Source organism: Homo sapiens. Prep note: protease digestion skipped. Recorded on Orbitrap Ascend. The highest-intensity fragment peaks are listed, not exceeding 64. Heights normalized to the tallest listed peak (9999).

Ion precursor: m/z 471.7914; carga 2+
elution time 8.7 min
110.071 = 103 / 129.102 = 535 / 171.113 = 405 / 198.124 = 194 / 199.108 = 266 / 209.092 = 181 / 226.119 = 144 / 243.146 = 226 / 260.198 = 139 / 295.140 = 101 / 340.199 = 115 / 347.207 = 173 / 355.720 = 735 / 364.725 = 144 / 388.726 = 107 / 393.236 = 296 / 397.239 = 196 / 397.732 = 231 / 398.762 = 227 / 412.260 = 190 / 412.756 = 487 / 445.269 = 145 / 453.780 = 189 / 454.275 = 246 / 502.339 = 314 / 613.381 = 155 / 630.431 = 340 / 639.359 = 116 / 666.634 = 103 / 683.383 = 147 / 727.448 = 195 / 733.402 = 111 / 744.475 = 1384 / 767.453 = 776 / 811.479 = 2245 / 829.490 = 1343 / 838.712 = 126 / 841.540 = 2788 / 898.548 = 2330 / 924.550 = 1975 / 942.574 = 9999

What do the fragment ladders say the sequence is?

The precursor appears at m/z 471.7914 with charge 2+; its neutral mass is 941.568 Da.

Beginning at water plus a proton (19.018), read the y ions from the C-terminus:
y2 260.198: +241.180 = a gap that may be K + L/I (this step gives no order)
y4 502.339: +242.141 = a gap that may be E + L/I, or K + N (this step gives no order)
y5 630.431: +128.092 = K
y6 744.475: +114.044 = N
y7 841.540: +97.065 = P
Gap between the last y ion and the whole peptide (MH+): 101.04 = T

Reading the b ions from the N-terminus, with a proton (1.007) as the start:
b2 199.108: +198.101 = a gap that may be P + T (this step gives no order)
b ion 683.383: +484.275 = a stretch that the mass alone does not identify
b ion 811.479: +128.096 = K
Subtracting water and the last b ion from MH+: 113.09 = L/I

What the steps support is TPNK<242.141>KL; they leave the rest open. Each L may be isoleucine.

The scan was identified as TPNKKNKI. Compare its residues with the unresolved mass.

The gap of 242.141 is KN, calculated 242.138.
Its calculated mass is 941.566 Da, and the precursor gives 941.568.

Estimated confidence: 99%
Assignments: a2+ (171.113), b2+ (199.108), y2+ (260.198), b3-H2O+ (295.140), internal-PNK (340.199), b7-H2O++ (397.239), b7-NH3++ (397.732), y7-NH3++ (412.756), y4+ (502.339), y5+ (630.431), b6+ (683.383), y6-NH3+ (727.448), y6+ (744.475), b7+ (811.479), y7+ (841.540), precursor+ (942.574)